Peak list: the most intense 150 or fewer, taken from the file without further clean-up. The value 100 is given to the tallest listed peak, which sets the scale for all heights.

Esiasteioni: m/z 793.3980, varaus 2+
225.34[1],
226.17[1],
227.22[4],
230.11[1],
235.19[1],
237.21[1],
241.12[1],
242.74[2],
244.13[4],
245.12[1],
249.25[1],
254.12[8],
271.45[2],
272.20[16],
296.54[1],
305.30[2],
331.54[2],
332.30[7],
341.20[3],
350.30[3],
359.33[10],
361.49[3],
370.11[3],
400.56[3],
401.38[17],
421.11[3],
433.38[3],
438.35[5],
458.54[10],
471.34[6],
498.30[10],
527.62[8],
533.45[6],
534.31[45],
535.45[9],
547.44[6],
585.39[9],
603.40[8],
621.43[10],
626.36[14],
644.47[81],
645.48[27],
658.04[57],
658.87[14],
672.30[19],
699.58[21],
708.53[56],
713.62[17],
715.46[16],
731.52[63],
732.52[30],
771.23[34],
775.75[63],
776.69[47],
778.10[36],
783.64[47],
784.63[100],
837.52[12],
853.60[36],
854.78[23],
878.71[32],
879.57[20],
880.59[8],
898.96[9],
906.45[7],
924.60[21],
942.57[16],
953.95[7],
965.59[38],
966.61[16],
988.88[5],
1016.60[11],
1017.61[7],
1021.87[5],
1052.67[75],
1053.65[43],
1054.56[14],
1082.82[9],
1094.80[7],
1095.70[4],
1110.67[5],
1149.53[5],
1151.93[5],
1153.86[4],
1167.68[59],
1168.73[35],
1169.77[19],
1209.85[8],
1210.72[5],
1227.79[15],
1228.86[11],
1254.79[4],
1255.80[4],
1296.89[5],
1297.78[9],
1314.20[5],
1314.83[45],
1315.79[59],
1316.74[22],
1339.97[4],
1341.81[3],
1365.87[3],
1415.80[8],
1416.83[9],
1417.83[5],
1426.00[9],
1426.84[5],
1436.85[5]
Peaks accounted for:
- 254.12: b2-H2O
- 272.20: b2
- 332.30: y3
- 401.38: b3-H2O
- 433.38: y4
- 534.31: b4
- 535.45: b4 13C
- 547.44: y5
- 603.40: b5-H2O
- 621.43: b5
- 644.47: y6
- 645.48: y6 13C
- 658.04: y12++
- 699.58: y13-H2O++
- 708.53: y13++ or b6
- 731.52: y7
- 732.52: y7 13C
- 784.63: parent-H2O++
- 837.52: b7-H2O
- 878.71: y8
- 879.57: y8 13C
- 924.60: b8-H2O
- 942.57: b8
- 965.59: y9
- 966.61: y9 13C
- 1052.67: y10
- 1053.65: y10 13C
- 1167.68: y11
- 1168.73: y11 13C
- 1254.79: b11
- 1297.78: y12-NH3
- 1314.83: y12
- 1415.80: y13
- 1416.83: y13 13C
Proposed peptide: (+57.02)-LTFDSSFSPNTGKK (confidence 0.85)
Calculated monoisotopic mass: 1584.7784 Da
Error: +1.9 ppm
Explained intensity: 57%
Backbone bonds with an ion: 11 of 13
Observed mass: 1584.781 Da
Residues whose order the peaks leave open: G12-K14

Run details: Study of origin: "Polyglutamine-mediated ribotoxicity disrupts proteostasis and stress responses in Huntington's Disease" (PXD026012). The study's record names Homo sapiens and Mus musculus. Recorded for this sample: method: CID, ion trap MS/MS peak list (MaxQuant). Proteins were cut into peptides with trypsin. Fragment masses are of low resolution, good to about 0.5 m/z.